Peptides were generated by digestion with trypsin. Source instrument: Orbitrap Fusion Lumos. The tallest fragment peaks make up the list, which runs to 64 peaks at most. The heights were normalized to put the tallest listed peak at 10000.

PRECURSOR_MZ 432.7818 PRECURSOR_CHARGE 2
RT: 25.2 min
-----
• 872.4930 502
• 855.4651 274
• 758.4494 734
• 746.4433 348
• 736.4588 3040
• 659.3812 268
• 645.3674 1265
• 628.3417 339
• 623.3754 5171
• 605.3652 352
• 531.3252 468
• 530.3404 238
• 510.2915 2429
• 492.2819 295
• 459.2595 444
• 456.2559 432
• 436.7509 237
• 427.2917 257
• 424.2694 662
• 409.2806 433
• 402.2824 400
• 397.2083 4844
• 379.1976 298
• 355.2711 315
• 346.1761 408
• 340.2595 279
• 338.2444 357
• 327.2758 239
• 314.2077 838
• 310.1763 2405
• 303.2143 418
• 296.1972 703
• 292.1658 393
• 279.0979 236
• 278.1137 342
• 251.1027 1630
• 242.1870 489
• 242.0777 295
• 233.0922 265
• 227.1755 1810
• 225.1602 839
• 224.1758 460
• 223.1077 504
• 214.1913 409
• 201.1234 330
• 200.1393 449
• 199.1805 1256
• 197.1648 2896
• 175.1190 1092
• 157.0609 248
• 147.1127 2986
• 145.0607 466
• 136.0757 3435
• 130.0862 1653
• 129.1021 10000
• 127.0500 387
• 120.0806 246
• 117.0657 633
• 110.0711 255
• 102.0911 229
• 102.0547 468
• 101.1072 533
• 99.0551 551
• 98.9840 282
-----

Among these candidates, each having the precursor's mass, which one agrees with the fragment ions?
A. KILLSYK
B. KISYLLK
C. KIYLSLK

A = KILLSYK. For the b and y ions, the match counts are 8 for A, 6 for B and 5 for C.

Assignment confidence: 95%
What each peak is: 101.1072 a1+, 129.1021 y1-H2O+, 130.0862 y1-NH3+, 136.0757 Imm-Y, 147.1127 y1+, 199.1805 internal IL-CO, 201.1234 internal LS, 214.1913 a2+, 223.1077 internal SY-CO, 224.1758 b2-H2O+, 225.1602 b2-NH3+, 227.1755 internal IL, 233.0922 internal SY-H2O, 242.1870 b2+, 251.1027 internal SY, 292.1658 y2-H2O+, 296.1972 internal LLS-H2O, 310.1763 y2+, 314.2077 internal LLS, 327.2758 a3+, 338.2444 b3-NH3+, 340.2595 internal ILL, 355.2711 b3+, 379.1976 y3-H2O+, 397.2083 y3+, 424.2694 p-NH3++, 427.2917 internal ILLS, 492.2819 y4-H2O+, 510.2915 y4+, 605.3652 y5-H2O+, 623.3754 y5+, 736.4588 y6+